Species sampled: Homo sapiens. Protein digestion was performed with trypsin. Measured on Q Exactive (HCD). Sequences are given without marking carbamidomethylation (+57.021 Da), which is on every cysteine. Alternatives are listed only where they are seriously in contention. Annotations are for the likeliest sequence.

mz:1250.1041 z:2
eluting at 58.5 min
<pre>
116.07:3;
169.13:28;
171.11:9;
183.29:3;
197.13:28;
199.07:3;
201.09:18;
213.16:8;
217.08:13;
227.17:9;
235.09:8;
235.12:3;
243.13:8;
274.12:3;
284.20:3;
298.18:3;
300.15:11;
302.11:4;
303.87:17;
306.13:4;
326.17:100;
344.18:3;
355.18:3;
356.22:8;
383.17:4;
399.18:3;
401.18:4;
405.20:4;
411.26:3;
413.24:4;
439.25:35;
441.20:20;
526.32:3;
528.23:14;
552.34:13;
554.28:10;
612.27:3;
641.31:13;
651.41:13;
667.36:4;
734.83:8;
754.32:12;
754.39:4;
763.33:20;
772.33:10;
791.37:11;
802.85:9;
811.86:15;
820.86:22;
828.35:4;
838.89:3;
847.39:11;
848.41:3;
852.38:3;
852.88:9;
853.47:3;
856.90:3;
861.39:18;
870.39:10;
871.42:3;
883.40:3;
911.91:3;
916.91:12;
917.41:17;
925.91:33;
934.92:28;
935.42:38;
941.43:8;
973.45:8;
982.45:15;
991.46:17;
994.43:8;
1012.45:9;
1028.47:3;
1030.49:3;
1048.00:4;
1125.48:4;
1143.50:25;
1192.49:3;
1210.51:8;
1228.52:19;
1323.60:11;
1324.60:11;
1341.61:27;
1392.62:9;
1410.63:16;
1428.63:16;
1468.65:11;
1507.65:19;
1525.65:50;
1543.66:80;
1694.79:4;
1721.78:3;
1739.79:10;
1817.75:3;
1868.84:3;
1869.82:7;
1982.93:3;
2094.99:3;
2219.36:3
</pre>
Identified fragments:
235.09: y2 +ES
306.13: y3 +A
405.20: y4 +V
302.11: b2 +S(fo)W
401.18: b3 +V
883.40: b7
1012.45: b8 +E
1228.52: b10 +SE
1341.61: b11 +L
1428.63: b12 +S
1543.66: b13 +D
772.33: b13^2+
820.86: b14^2+ +P
1739.79: b15 +V
870.39: b15^2+
1868.84: b16 +E
934.92: b16^2+
991.46: b17^2+ +L
2094.99: b18 +L
1048.00: b18^2+
217.08: y2-18
383.17: b3-18
994.43: b8-18
1210.51: b10-18
1323.60: b11-18
1410.63: b12-18
1525.65: b13-18
763.33: b13-18^2+
811.86: b14-18^2+
1721.78: b15-18
861.39: b15-18^2+
925.91: b16-18^2+
982.45: b17-18^2+
274.12: a2
169.13: internal VP-28
171.11: internal VA
197.13: internal VP
201.09: internal AE
213.16: internal LV
227.17: internal LL
235.12: internal PH
243.13: internal EL
284.20: internal LVA
300.15: internal VAE
326.17: internal PVE
356.22: internal ELL
399.18: internal SDPV
413.24: internal LVAE
439.25: internal PVEL
441.20: internal DPVE
552.34: internal PVELL
612.27: internal PHTFE
651.41: internal PVELLV
935.42: b16^2+ iso1
1324.60: b11-18 iso1
Match: S(fo)WVPHTFESELSDPVELLVAES
Confidence in the match: 0.85
Modifications: formylation on S1; Theoretical neutral mass: 2498.1853 Da; Precursor error: +3.3 ppm; Explained intensity: 74%; Bonds covered: 15 of 21; Protein match: Alpha-1B-glycoprotein (A1BG, P04217); Protein positions: 474-495; Observed mass: 2498.194 Da; Order not shown by the fragments: S1-W2, P4-F7, S9-E10, E21-S22